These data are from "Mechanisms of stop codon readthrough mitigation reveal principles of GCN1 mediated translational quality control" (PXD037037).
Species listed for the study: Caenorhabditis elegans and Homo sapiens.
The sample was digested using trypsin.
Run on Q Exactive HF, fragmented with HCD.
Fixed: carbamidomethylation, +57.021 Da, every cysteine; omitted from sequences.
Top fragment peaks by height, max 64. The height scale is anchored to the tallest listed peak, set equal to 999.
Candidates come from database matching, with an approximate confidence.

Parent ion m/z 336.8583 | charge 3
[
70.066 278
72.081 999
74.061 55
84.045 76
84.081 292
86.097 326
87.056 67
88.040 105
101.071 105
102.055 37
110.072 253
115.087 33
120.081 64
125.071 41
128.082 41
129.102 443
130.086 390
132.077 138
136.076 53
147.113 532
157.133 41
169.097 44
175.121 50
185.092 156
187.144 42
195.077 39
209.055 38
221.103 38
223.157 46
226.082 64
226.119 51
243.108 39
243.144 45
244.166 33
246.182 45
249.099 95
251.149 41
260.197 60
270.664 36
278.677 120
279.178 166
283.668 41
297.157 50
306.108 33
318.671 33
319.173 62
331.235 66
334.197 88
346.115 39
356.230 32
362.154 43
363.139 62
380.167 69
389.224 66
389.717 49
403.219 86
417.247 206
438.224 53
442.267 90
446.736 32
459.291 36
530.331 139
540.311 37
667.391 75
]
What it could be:
1) VNQHIGGGVK, 98%
Molecular formula: C43H73N15O13
Precursor error: +1.8 ppm
Source protein: Large ribosomal subunit protein uL2 C-terminal domain-containing protein (mrpl-2, O45110)
Residues: 74-83
Organism: Caenorhabditis elegans
Observed mass: 1007.553 Da
Peaks accounted for: 72.081 = imm. V | 74.061 = y(1)++ | 84.045 = imm. Q-NH3 | 84.081 = imm. K-NH3 | 86.097 = imm. L/I | 87.056 = imm. N | 101.071 = imm. Q | 110.072 = imm. H | 129.102 = y(1)-H2O | 130.086 = y(1)-NH3 | 147.113 = y(1) | 223.157 = int HI-CO | 243.108 = int NQ | 246.182 = y(2) | 251.149 = int HI | 334.197 = y(7)++ | 380.167 = int NQH | 389.717 = y(8)-NH3++ | 417.247 = y(5) | 446.736 = y(9)-NH3++ | 530.331 = y(6) | 667.391 = y(7)